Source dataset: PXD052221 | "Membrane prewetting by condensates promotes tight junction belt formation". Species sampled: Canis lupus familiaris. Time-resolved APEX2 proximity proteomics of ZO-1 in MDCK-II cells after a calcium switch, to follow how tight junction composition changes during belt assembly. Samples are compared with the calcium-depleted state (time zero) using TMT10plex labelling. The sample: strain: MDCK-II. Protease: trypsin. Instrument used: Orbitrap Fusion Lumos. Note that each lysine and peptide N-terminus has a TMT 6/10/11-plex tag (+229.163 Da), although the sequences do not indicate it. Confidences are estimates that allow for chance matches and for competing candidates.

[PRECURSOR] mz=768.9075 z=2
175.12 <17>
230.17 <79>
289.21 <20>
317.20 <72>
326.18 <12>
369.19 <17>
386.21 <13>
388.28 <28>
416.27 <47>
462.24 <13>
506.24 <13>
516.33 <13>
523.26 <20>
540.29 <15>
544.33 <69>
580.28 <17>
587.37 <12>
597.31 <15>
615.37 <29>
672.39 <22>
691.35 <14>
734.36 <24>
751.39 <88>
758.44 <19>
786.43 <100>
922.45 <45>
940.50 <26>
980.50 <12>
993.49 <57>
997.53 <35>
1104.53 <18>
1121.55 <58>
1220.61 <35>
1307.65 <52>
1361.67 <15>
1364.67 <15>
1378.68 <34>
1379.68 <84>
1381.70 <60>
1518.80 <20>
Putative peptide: SVQAGNPGGPGPGGR
Confidence: 99%
Lower-ranked matches: -
PTMs: only the fixed ones | Matched intensity: 75% | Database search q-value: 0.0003 | Measured neutral mass: 1535.800 Da | Order not fixed by the main ion series: P7-G8, P10-G11, P12-G14
Peak annotations: 786.43: b6, 751.39: y9, 230.17: intact tag, 317.20: b1, 544.33: b3, 1121.55: y13, 993.49: y12, 416.27: b2, 922.45: y11, 997.53: b9, 1220.61: y14, 615.37: b4, 388.28: a2, 940.50: b8, 734.36: y9-NH3, 672.39: b5, 289.21: a1, 523.26: y6-NH3, 758.44: a6, 1104.53: y13-NH3, 175.12: y1, 369.19: y4-NH3, 580.28: y7-NH3, 597.31: y7, 540.29: y6, 386.21: y4, 516.33: a3, 587.37: a4, 980.50: b9-NH3